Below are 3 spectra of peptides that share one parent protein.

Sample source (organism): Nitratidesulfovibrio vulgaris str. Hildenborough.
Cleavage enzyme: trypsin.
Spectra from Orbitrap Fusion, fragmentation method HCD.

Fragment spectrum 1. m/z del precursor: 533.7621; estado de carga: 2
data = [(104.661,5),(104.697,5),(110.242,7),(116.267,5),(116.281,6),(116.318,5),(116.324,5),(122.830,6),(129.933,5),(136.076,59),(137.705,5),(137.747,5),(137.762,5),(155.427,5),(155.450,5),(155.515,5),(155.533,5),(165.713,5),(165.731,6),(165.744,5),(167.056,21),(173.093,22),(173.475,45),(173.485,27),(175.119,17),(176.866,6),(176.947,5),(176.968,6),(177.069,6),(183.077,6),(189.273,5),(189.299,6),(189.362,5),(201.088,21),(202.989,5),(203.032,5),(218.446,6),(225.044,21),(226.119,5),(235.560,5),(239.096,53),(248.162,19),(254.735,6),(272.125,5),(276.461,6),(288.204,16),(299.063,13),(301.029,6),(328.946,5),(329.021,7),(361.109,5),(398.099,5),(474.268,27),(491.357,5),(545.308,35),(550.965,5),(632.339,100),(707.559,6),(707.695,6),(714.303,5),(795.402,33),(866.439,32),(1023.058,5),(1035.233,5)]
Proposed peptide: EAAYSAGELR
Conf.: very high
Alternative assignments: n/a
Annotated peaks: 136.076 = imm Y, 173.093 = a2, 175.119 = y1, 183.077 = b2-H2O, 201.088 = b2, 272.125 = b3, 288.204 = y2, 474.268 = y4, 545.308 = y5, 632.339 = y6, 795.402 = y7, 866.439 = y8

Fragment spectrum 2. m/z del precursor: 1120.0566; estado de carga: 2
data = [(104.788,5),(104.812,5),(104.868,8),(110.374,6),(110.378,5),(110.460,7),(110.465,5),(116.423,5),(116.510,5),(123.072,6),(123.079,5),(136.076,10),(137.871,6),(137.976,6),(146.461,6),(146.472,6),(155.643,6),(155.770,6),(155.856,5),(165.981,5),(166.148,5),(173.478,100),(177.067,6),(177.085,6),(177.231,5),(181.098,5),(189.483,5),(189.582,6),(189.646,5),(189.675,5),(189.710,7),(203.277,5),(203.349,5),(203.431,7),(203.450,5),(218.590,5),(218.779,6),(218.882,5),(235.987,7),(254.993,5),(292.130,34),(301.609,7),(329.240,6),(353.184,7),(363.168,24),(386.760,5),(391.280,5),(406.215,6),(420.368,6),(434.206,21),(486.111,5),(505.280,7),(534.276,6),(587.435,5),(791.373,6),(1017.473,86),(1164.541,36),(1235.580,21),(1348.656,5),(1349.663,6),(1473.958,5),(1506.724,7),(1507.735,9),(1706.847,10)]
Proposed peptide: YQAAVSLGTLAFPEAADC(cam)LNK
Conf.: very high
Alternative assignments: n/a
Annotated peaks: 136.076 = imm Y, 292.130 = b2, 363.168 = b3, 434.206 = b4, 534.276 = y4, 791.373 = y7, 1017.473 = y9, 1164.541 = y10, 1235.580 = y11, 1348.656 = y12, 1349.663 = y12 iso1, 1506.724 = y14, 1507.735 = y14 iso1, 1706.847 = y16

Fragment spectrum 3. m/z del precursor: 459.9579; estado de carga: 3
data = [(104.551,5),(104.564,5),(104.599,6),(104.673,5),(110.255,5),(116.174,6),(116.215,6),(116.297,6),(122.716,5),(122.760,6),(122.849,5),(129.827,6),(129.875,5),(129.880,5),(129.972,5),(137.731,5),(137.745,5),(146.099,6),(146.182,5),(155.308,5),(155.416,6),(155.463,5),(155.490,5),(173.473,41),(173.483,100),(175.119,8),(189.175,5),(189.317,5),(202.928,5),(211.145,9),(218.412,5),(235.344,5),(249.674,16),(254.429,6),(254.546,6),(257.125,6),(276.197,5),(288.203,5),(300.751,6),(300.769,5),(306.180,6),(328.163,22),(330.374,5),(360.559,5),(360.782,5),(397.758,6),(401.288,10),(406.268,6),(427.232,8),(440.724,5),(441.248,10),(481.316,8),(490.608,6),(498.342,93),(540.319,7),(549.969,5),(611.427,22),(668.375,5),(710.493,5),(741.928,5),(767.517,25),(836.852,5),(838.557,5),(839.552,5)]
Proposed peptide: IGGAAAVAGVIPLLR
Conf.: very high
Alternative assignments: n/a
Annotated peaks: 175.119 = y1, 249.674 = y4++, 257.125 = internal GGAA, 288.203 = y2, 401.288 = y3, 441.248 = b6, 481.316 = y4-NH3, 498.342 = y4, 540.319 = b7, 611.427 = y5, 668.375 = b9, 710.493 = y6, 767.517 = y7, 838.557 = y8

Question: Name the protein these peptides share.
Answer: PBS lyase HEAT domain protein repeat-containing protein (DVU_2077, Q72AC0).

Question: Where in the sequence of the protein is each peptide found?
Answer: EAAYSAGELR (21-30), IGGAAAVAGVIPLLR (60-74), YQAAVSLGTLAFPEAADCLNK (144-164).

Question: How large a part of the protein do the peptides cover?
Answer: 46/642 residues (7%).